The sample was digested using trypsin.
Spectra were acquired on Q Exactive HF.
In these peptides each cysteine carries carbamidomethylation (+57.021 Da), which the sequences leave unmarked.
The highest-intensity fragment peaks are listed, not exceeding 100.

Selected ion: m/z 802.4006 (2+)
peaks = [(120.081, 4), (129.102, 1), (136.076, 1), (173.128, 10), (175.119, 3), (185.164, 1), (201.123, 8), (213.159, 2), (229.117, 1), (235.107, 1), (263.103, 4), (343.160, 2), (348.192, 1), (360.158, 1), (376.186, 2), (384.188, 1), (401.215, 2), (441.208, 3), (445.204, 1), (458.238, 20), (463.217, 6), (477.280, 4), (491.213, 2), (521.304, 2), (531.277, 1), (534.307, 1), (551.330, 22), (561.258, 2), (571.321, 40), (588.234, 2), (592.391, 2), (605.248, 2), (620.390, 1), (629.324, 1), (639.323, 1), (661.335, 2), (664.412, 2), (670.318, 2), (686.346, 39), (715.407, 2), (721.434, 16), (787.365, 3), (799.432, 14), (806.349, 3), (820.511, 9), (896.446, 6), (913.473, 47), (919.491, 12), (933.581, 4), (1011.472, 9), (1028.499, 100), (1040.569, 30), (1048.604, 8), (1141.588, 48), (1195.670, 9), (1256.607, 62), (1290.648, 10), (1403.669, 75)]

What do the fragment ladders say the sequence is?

The precursor sits at m/z 802.4006 with charge 2+, so the neutral mass is 1602.787 Da.

y-ion ladder, read starting at the C-terminus, from H2O plus a proton (19.018):
y1 175.119: +156.101 = R
y3 401.215: +226.096 = perhaps E + P (order unknown)
y4 458.238: +57.023 = G
y5 571.321: +113.083 = L/I
y6 686.346: +115.025 = D
y7 799.432: +113.086 = L/I
y8 913.473: +114.041 = N
y9 1028.499: +115.026 = D
y10 1141.588: +113.089 = L/I
y11 1256.607: +115.019 = D
y12 1403.669: +147.062 = F
From the last y ion to the intact peptide (MH+): 200.12 = perhaps L/I + S, or T + V (order unknown)

b ladder, starting at 1.007 for a proton, read from the N-terminus:
b2 201.123: +200.116 = perhaps L/I + S, or T + V (order unknown)
b3 348.192: +147.069 = F
b4 463.217: +115.025 = D

The steps fix [gap 200.116]FDLDNLDLG[gap 226.096]R, where a mass stands for residues that they leave open. L is written for L/I.

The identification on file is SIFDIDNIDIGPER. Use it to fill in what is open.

- SI: calculated 200.116, observed 200.116
- PE: calculated 226.095, observed 226.096
Total: 1602.789 Da calculated, 1602.787 Da from the precursor.

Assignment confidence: 99%
Peak identities:
1028.499	y9
1403.669	y12
1256.607	y11
1141.588	y10
913.473	y8
571.321	y5
686.346	y6
458.238	y4
799.432	y7
173.128	a2
1011.472	y9-NH3
201.123	b2
463.217	b4
896.446	y8-NH3
263.103	internal-FD
120.081	F immonium
175.119	y1
787.365	b7-H2O
441.208	y4-NH3
376.186	internal-IFD
401.215	y3
491.213	internal-FDID
343.160	internal-IDN
348.192	b3
229.117	internal-DI
384.188	y3-NH3
235.107	internal-FD-CO
445.204	b4-H2O